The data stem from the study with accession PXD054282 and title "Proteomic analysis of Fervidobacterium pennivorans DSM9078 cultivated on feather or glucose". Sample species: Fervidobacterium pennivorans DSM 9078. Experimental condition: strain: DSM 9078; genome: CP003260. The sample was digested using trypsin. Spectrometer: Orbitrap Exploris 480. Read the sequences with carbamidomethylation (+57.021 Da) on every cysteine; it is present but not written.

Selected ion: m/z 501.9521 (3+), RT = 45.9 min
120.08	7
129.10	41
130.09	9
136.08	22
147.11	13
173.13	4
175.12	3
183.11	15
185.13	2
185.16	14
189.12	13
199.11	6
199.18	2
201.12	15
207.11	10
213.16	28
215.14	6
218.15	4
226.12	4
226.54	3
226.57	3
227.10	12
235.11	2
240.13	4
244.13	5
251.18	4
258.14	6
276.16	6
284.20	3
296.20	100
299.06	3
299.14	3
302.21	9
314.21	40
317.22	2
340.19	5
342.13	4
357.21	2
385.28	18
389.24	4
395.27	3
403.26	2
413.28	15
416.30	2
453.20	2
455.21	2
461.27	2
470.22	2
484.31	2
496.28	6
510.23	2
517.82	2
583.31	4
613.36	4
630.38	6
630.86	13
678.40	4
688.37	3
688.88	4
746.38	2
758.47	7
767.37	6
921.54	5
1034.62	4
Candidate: KDPELYKQLLEK [99%]
PTMs: none | Calculated monoisotopic mass: 1502.8344 Da | Error: +0.0 ppm | Source protein: Small ribosomal subunit protein uS15 (rpsO, H9UEM3) | Protein positions: 68-79 | Measured neutral mass: 1502.834 Da
Assignments:
* 129.10 = y1-H2O+
* 130.09 = y1-NH3+
* 136.08 = immonium Y
* 147.11 = y1+
* 226.12 = b2-H2O+
* 227.10 = b2-NH3+
* 244.13 = b2+
* 258.14 = y2-H2O+
* 276.16 = y2+
* 340.19 = int(PEL)
* 342.13 = int(DPE)
* 389.24 = y3+
* 453.20 = b4-NH3+
* 455.21 = int(DPEL)
* 461.27 = y7++
* 470.22 = b4+
* 484.31 = y4-H2O+
* 496.28 = precursor-NH3+++
* 517.82 = y8++
* 583.31 = b5+
* 613.36 = y5-NH3+
* 630.38 = y5+
* 630.86 = y10++
* 688.37 = y11++
* 688.88 = y11++ M+1
* 746.38 = b6+
* 758.47 = y6+
* 921.54 = y7+
* 1034.62 = y8+